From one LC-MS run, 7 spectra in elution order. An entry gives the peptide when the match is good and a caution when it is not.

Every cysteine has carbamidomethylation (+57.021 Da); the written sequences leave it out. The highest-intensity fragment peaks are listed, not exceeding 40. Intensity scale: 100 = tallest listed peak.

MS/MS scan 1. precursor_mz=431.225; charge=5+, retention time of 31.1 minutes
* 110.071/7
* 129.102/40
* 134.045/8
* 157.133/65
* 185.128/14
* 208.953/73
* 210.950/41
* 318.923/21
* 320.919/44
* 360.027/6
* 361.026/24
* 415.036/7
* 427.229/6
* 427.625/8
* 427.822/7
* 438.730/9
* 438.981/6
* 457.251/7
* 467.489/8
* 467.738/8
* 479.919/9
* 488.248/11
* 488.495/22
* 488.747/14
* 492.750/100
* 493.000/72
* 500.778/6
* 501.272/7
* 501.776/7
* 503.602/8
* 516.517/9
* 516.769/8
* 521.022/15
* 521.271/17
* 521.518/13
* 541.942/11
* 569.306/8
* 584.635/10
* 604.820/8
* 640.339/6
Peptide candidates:
1. ALTDKDASAAAHKKPEGAQKD - very strong, 99%
Mods: none
Residues whose order the peaks leave open: A1-L2, T3-D4, S8-A9, K13-K20
Labelled peaks: 110.071 is imm. H | 134.045 is y1 | 157.133 is a2 | 185.128 is b2 | 427.229 is y12(3+) | 427.625 is p-H2O(5+) | 427.822 is p-NH3(5+) | 479.919 is y14(3+) | 500.778 is y9(2+) | 503.602 is y15(3+) | 541.942 is y16(3+) | 569.306 is y10(2+) | 584.635 is y17(3+) | 604.820 is y11(2+) | 640.339 is y12(2+)

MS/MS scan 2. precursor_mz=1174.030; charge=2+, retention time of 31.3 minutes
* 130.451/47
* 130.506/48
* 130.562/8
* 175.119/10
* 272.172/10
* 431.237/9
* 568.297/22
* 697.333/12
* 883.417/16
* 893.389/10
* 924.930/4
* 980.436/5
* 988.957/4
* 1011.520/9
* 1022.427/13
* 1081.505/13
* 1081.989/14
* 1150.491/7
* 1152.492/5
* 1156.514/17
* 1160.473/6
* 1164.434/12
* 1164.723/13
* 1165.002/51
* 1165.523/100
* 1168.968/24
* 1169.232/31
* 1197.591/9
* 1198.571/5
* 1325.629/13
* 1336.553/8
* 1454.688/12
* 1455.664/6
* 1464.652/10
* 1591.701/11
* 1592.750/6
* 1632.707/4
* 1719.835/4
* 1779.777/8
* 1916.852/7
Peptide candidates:
1. GQGQQEQHEQGEKWEHGAQR - very strong, 99%
Mods: none
Residues whose order the peaks leave open: G1-Q2, G3-Q4, E6-H8, G11-E12, G17-Q19
Labelled peaks: 175.119 is y1 | 431.237 is y4 | 568.297 is y5 | 697.333 is y6 | 883.417 is y7 | 893.389 is b8 | 924.930 is y15(2+) | 980.436 is y16-NH3(2+) | 988.957 is y16(2+) | 1011.520 is y8 | 1022.427 is b9 | 1081.505 is y18(2+) | 1150.491 is b10 | 1165.523 is p-NH3(2+) | 1197.591 is y10 | 1325.629 is y11 | 1336.553 is b12 | 1454.688 is y12 | 1464.652 is b13 | 1632.707 is b14-H2O | 1779.777 is b15 | 1916.852 is b16

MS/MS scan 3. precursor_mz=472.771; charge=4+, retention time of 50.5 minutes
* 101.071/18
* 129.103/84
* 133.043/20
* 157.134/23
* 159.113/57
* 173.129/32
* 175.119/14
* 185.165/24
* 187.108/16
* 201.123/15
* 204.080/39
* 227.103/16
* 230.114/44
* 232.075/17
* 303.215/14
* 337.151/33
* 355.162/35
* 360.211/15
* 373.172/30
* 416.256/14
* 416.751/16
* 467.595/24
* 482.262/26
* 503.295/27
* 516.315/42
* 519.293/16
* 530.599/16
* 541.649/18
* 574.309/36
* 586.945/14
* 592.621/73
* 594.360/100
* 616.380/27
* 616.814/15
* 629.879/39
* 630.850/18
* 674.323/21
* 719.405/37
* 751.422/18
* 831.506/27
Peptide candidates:
1. SVSLQLISATKADANGKGK - strong, 90%
Mods: none
Residues whose order the peaks leave open: S1-V2, S3-L4, Q5-L6, S8-A14, N15-K19
Labelled peaks: 101.071 is imm. Q | 129.103 is y1-H2O | 159.113 is a2 | 187.108 is b2 | 503.295 is y5 | 574.309 is y12(2+) | 630.850 is y13(2+) | 751.422 is y15(2+)

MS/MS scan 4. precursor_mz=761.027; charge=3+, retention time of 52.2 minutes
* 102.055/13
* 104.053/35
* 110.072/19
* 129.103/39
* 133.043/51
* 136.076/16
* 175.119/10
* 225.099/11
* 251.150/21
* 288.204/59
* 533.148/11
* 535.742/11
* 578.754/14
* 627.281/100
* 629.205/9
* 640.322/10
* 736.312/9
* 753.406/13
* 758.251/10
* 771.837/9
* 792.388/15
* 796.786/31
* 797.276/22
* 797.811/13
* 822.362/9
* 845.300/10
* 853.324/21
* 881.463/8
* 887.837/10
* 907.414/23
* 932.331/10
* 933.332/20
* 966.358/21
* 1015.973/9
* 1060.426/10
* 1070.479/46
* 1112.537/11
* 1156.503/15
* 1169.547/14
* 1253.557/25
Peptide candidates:
1. LHQNFIQCAVYDSDESKAR - very strong, 99%
Mods: only the fixed ones
Residues whose order the peaks leave open: L1-H2, Q3-F5, C8-A9, S13-A18
Labelled peaks: 102.055 is imm. E | 110.072 is imm. H | 133.043 is imm. C(cam) | 136.076 is imm. Y | 175.119 is y1 | 251.150 is b2 | 535.742 is y9(2+) | 640.322 is b5 | 753.406 is b6 | 792.388 is y7 | 881.463 is b7 | 907.414 is y8 | 1015.973 is y17(2+) | 1070.479 is y9 | 1112.537 is b9 | 1169.547 is y10

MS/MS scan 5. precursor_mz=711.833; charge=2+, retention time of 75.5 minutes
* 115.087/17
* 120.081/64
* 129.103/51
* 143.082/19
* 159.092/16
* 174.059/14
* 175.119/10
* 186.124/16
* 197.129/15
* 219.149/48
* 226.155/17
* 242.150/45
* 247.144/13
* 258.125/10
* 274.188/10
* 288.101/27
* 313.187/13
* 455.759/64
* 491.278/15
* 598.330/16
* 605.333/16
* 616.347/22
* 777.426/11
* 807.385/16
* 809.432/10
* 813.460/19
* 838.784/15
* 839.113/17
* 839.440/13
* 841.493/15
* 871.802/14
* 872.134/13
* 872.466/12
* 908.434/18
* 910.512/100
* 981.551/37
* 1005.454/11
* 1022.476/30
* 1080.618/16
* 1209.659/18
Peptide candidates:
1. (+42.01)-MNLNTSSDLETR - strong, 90%
Mods: acetylation on the N-terminus
Residues whose order the peaks leave open: S6-T11
Labelled peaks: 174.059 is b1 | 175.119 is y1 | 288.101 is b2 | 807.385 is y7 | 908.434 is y8 | 1005.454 is y9-NH3 | 1022.476 is y9
Further peaks fit a co-eluting peptide: AAVAWEAGKPLSIETIEVAPPQKGEVR, charge 4, m/z 712.39; its peaks: 143.082 is b2 | 242.150 is b3 | 274.188 is y2 | 313.187 is b4 | 813.460 is y7 | 910.512 is y8 | 981.551 is y9 | 1080.618 is y10 | 1209.659 is y11

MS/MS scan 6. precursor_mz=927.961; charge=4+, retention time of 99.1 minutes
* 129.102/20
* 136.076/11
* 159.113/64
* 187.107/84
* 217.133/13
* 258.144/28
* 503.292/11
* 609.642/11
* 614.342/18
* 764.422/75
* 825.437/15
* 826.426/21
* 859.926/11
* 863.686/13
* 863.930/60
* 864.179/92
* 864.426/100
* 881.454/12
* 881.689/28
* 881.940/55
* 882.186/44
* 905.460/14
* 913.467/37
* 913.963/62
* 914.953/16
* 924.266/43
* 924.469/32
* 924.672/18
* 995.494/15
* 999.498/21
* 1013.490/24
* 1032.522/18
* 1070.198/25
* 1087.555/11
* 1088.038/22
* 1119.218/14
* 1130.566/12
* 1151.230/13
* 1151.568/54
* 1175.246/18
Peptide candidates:
1. SVAPFGLCFNSNKINAYPSVDLVM(+15.99)DKPNGPVWR - weak, 60%
Labelled peaks: 136.076 is imm. Y | 159.113 is a2 | 187.107 is b2 | 258.144 is b3 | 614.342 is y5 | 825.437 is y7 | 913.467 is y16(2+) | 913.963 is y16(2+) iso1 | 1151.230 is y30(3+)

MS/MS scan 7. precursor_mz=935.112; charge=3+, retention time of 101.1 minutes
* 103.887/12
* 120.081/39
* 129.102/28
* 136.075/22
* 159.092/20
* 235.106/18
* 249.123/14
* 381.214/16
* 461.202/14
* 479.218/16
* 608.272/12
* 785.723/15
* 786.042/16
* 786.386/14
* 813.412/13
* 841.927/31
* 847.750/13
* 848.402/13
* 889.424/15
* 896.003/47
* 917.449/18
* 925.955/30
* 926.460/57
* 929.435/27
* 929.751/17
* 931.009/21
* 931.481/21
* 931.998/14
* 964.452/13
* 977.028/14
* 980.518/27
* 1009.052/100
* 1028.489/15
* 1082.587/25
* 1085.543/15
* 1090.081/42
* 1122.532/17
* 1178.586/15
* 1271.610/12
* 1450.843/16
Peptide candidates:
1. DFADGELKDELFCIRFPSIENCK - weak, 60%
Labelled peaks: 120.081 is imm. F | 129.102 is y1-H2O | 235.106 is a2 | 608.272 is b11-H2O(2+) | 929.435 is p-NH3(3+) | 964.452 is y15(2+) | 1028.489 is y16(2+)

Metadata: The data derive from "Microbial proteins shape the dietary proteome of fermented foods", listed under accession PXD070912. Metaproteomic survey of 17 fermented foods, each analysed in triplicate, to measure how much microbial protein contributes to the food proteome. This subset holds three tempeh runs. Conditions of this sample: material: tempeh; extract: SDS lysate, S-Trap tryptic peptides. Digestion protease: trypsin. Acquired on Orbitrap Exploris 480 with HCD.